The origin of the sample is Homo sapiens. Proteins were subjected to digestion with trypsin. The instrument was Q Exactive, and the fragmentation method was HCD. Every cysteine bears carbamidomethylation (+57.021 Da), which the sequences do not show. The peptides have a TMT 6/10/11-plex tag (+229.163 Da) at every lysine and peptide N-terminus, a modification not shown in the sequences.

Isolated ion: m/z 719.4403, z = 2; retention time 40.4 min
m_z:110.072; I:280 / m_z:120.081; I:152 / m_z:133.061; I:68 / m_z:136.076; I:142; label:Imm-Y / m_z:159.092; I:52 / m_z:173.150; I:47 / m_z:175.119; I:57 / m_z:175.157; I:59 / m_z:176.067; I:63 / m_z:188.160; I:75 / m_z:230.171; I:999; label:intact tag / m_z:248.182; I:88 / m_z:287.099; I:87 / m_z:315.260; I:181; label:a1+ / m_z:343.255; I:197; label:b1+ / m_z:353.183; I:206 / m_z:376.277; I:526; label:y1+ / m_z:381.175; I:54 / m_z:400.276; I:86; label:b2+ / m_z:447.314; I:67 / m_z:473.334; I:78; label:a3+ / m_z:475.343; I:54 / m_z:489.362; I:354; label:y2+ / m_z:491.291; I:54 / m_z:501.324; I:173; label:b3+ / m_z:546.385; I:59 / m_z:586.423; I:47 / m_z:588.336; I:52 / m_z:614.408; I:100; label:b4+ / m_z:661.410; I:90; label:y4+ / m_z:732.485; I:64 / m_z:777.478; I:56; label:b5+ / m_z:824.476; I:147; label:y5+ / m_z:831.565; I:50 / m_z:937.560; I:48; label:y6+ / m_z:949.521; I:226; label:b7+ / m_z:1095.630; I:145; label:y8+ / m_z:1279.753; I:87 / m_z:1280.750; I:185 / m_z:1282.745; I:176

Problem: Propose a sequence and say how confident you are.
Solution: IGTIYGDLK
Match confidence: firm, 99%

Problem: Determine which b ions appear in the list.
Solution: b1, b2, b3, b4, b5 and b7.

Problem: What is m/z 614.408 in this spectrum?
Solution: At m/z 614.408 the ion is b4+, which denotes the first 4 residues (IGTI), charge 1+.